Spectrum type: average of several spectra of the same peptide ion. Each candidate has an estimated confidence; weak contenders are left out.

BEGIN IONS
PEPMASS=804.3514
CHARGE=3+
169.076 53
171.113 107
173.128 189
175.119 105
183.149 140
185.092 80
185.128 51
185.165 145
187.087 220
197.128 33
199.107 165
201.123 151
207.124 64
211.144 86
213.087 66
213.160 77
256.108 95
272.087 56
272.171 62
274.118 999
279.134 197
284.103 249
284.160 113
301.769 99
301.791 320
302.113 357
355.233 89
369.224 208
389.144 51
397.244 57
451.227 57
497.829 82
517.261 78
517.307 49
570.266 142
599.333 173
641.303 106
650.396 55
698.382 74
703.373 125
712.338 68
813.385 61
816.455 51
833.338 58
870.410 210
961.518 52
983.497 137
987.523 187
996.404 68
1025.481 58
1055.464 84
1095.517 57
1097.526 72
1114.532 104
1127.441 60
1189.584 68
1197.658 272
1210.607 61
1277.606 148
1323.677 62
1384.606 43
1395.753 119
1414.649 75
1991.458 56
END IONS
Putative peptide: DWSGSYETAHYMLGTAAGPHPY
Reliability: 99%
Not ruled out: n/a
Chemical formula: C109H147N27O34S
Calculated monoisotopic mass: 2410.0324 Da
Explained intensity: 38%
Protein: Tryptophan synthase beta chain (trpB, P0A879)
Position in protein: 176-197
Annotated peaks: [(279.134, "y2 +PY"), (570.266, "y5 +GPH"), (641.303, "y6 +A"), (712.338, "y7 +A"), (813.385, "y8 +T"), (870.410, "y9 +G"), (983.497, "y10 +L"), (1114.532, "y11 +M"), (1277.606, "y12 +Y"), (1414.649, "y13 +H"), (1055.464, "y20(2+)"), (302.113, "b2 +DW"), (389.144, "b3 +S"), (284.103, "b2-H2O"), (274.118, "a2")]

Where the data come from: The sample analysed here came from Escherichia coli. The method of fragmentation was HCD.